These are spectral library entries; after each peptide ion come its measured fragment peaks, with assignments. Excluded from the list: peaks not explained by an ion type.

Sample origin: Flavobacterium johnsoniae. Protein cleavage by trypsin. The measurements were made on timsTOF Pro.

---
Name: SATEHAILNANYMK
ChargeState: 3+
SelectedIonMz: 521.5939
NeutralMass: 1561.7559
peak_list:
  710.3490: 100.0  # b7
  1475.7280: 79.4  # y13
  597.2600: 78.1  # b6
  740.3380: 70.3  # y6
  1387.6620: 60.5  # y12-NH3
  853.4220: 56.1  # y7
  682.3480: 51.7  # a7
  579.2550: 48.2  # b6-H2O
  555.2600: 41.3  # y4
  1037.5470: 40.9  # y9
  368.1570: 39.4  # internal TEH
  626.2970: 39.4  # y5
  587.8090: 36.7  # y10 2+
  526.2280: 35.2  # b5
  702.8470: 31.7  # y12 2+
  823.4330: 25.9  # b8
  439.1920: 24.8  # internal ATEH
  441.2140: 19.5  # y3
  723.3100: 16.2  # y6-NH3
  349.1490: 14.0  # internal ANY
  508.2070: 12.8  # b5-H2O
  729.8470: 12.5  # y13-NH3 2+
Confidence in the match: firm